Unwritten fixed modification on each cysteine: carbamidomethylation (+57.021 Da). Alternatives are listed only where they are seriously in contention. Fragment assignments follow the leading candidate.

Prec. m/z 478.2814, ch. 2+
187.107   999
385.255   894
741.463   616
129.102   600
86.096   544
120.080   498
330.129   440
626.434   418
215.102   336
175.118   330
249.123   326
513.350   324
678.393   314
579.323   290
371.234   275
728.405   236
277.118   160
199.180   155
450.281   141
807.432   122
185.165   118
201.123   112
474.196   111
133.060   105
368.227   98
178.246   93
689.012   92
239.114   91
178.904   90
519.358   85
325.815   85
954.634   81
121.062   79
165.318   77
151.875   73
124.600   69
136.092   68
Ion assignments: {"y1 +R": 175.12, "y3 +PL": 385.26, "y4 +K": 513.35, "y5 +L": 626.43, "y6 +D": 741.46, "y6²⁺": 371.23, "b2 +DV": 215.10, "b3 +D": 330.13, "y3-NH3": 368.23, "a2": 187.11, "immonium L/I": 86.10}
Possible identities:
  DVDLKPLR, very strong, 99%
Chemical formula: C42H74N12O13
Precursor mass error: -1.7 ppm
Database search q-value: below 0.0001
Probable co-eluting peptide: FEVEFKR (2+, m/z 477.75): b2 277.12, y3 450.28, y4 579.32, y5 678.39, y6 807.43

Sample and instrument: Organism: Prevotella intermedia ATCC 25611 = DSM 20706. Conditions of this sample: strain: ATCC 25611; medium: brain-heart infusion and tryptic soy broth with hemin, vitamin K and cysteine; time: 24 h growth. Proteolysis was carried out with trypsin. Instrument used: Orbitrap Fusion Lumos.